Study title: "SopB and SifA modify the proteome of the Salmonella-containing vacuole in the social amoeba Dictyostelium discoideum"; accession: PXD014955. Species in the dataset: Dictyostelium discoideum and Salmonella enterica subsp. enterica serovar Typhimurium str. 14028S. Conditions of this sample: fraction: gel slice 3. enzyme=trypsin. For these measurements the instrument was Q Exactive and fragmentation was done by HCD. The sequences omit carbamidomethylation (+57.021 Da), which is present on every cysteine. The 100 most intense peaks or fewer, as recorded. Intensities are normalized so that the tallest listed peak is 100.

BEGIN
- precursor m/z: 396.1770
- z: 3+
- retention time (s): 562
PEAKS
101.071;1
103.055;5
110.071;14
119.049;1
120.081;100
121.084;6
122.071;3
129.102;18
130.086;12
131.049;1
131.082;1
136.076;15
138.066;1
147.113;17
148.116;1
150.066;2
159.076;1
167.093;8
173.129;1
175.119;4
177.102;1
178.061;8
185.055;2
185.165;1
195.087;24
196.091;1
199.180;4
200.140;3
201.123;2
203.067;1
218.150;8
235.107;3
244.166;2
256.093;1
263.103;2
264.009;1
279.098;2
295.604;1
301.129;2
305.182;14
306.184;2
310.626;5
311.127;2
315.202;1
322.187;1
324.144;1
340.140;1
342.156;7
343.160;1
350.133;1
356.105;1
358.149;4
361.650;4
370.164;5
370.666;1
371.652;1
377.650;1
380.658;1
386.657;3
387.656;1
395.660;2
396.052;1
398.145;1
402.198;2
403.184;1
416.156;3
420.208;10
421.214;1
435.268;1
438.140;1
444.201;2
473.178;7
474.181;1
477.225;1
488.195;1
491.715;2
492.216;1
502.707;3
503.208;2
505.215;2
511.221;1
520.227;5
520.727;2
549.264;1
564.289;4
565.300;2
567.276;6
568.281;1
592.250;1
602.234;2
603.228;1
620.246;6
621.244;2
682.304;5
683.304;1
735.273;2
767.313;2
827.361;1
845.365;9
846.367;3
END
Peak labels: y1 +K at 147.113; y2 +A at 218.150; y3 +S at 305.182; y4 +D at 420.208; y5 +F at 567.276; y6 +D at 682.304; y7 +Y at 845.365; y8++ +H at 491.715; y9++ +G at 520.227; b3 +FGH at 342.156; b4 +Y at 505.215; b5 +D at 620.246; b5++ at 310.626; b6 +F at 767.313; y1-H2O at 129.102; y1-NH3 at 130.086; y2-H2O at 200.140; y2-NH3 at 201.123; y4-H2O at 402.198; y4-NH3 at 403.184; y5-H2O at 549.264; y7-H2O at 827.361; y9-H2O++ at 511.221; b3-H2O at 324.144; b5-H2O at 602.234; a2 at 177.102; a4 at 477.225; a5 at 592.250; int SA-CO at 131.082; int SA at 159.076; int GH-CO at 167.093; int DS-H2O at 185.055; int GH at 195.087; int DS at 203.067; int DF-CO at 235.107; int DF at 263.103; int YD at 279.098; int HY at 301.129; int FDS at 350.133; int GHY at 358.149; int HYD at 416.156; int GHYD at 473.178; imm(H) at 110.071; imm(F) at 120.081; imm(Y) at 136.076; imm(F) isotope at 121.084; y1 isotope at 148.116; int GH isotope at 196.091; y3 isotope at 306.184; b5++ isotope at 311.127; b3 isotope at 343.160; y4 isotope at 421.214; int GHYD isotope at 474.181; y8++ isotope at 492.216; y9++ isotope at 520.727; y5 isotope at 568.281; b5 isotope at 621.244; y6 isotope at 683.304; y7 isotope at 846.367
Top hit: FGHYDFDSAK
Probability: 0.99
Modified residues: none
Chemical formula: C55H71N13O17
Calculated monoisotopic mass: 1185.5091 Da
Error: +0.1 ppm
Backbone bonds with an ion: 9 of 9
Protein: Eukaryotic translation initiation factor 3 subunit A (eif3A, Q86B20)
Protein positions: 478-487
Taxon: Dictyostelium discoideum
Precursor neutral mass: 1185.509 Da
Order not fixed by the main ion series: none